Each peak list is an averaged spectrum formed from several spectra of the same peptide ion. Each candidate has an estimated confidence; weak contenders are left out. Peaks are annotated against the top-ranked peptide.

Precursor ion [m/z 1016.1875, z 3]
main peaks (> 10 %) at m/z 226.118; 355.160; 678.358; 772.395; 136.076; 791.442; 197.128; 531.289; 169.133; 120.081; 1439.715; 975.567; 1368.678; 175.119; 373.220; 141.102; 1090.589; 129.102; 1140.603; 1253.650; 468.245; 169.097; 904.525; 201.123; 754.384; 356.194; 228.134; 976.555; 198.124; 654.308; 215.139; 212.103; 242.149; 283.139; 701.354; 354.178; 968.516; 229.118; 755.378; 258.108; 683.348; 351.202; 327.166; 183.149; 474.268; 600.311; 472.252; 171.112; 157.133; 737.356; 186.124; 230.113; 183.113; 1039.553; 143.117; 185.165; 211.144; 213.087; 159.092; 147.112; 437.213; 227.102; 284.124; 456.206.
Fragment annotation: 175.119 -> y1+ +R, 373.220 -> y3+ +PT, 474.268 -> y4+ +T, 531.289 -> y5+ +G, 678.358 -> y6+ +F, 791.442 -> y7+ +I, 904.525 -> y8+ +I, 975.567 -> y9+ +A, 1090.589 -> y10+ +D, 1253.650 -> y11+ +Y, 1368.678 -> y12+ +D, 1439.715 -> y13+ +A, 472.252 -> b5+, 600.311 -> b6+ +Q, 701.354 -> b7+ +T, 772.395 -> b8+ +A, 968.516 -> b10+ +PV, 1039.553 -> b11+ +A, 1140.603 -> b12+ +T, 356.194 -> y3-NH3+, 754.384 -> b8-H2O+, 141.102 -> internal AP-CO, 143.117 -> internal VA-CO, 169.097 -> internal AP, 169.133 -> internal PV-CO, 171.112 -> internal VA, 186.124 -> internal GK, 197.128 -> internal PV, 198.124 -> internal PQ-CO, 212.103 -> internal QT-H2O, 226.118 -> internal PQ, 230.113 -> internal QT, 258.108 -> internal QE, 327.166 -> internal TPQ, 355.160 -> internal PQE, 456.206 -> internal TPQE, 468.245 -> internal PQEL, 654.308 -> internal PQELAD, 120.081 -> F immonium, 136.076 -> Y immonium, 755.378 -> b8-H2O+ isotope, 976.555 -> y9+ isotope
Assignment: AGGKT[Carbamidomethyl]QTAPVATPQELADYDAIIFGTPTR (99%)
Chemical formula: C134H212N36O45
Matched intensity: 79%

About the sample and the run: Biological source: Escherichia coli. Method used for fragmentation: HCD.